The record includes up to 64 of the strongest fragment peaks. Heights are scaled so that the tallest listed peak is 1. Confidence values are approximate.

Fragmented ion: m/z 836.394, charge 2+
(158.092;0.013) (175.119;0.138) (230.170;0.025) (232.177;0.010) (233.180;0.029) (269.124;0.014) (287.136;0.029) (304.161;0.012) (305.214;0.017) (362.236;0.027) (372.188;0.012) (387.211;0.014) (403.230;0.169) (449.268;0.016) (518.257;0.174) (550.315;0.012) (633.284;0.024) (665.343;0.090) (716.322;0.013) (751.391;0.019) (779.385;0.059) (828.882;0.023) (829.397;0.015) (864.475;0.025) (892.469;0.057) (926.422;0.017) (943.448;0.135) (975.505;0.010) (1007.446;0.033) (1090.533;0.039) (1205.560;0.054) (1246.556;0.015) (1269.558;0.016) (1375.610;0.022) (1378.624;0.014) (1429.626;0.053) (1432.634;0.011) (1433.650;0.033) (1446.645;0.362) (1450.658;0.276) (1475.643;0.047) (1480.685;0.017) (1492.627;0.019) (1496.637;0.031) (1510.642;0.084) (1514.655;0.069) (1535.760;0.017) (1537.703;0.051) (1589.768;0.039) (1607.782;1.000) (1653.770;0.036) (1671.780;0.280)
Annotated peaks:
- y1 +R, 175.119
- y2 +E, 304.161
- y3 +V, 403.230
- y4 +D, 518.257
- y5 +D, 633.284
- y8 +NLM[Oxidation], 1007.446
- b1 +[TMTpro]-G, 362.236
- b2 +S, 449.268
- b3 +T, 550.315
- b4 +D, 665.343
- b5 +N, 779.385
- b6 +L, 892.469
- b9 +M[Oxidation]DD, 1269.558
- y1-NH3, 158.092
- y2-NH3, 287.136
- y6-CH4SO, 716.322
- y8-CH4SO, 943.448
- y11-CH4SO, 1246.556
- b7-CH4SO, 975.505
- b8-CH4SO, 1090.533
- b9-CH4SO, 1205.560
- a5, 751.391
- a6, 864.475
- p, 1671.780
- whole tag, 305.214
Peptide: [TMTpro]-GSTDNLM[Oxidation]DDVER (confident)
Chemical formula: C60[13C]7H111N17[15N]2O28S; Intensity explained: 39%; Bonds covered: 11 of 11; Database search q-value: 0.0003; Taxon: Python bivittatus; Residues the ladder does not order: none

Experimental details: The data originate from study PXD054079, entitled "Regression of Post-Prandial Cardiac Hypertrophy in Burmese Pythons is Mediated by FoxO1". Sample species: Python bivittatus. The sample: material: heart ventricle tissue; mixed: pooled feeding timepoints (TMT multiplex). The protease here was trypsin. For these measurements the instrument was Q Exactive HF-X. Fragments with a clear isotope pattern were recalculated as singly charged ions.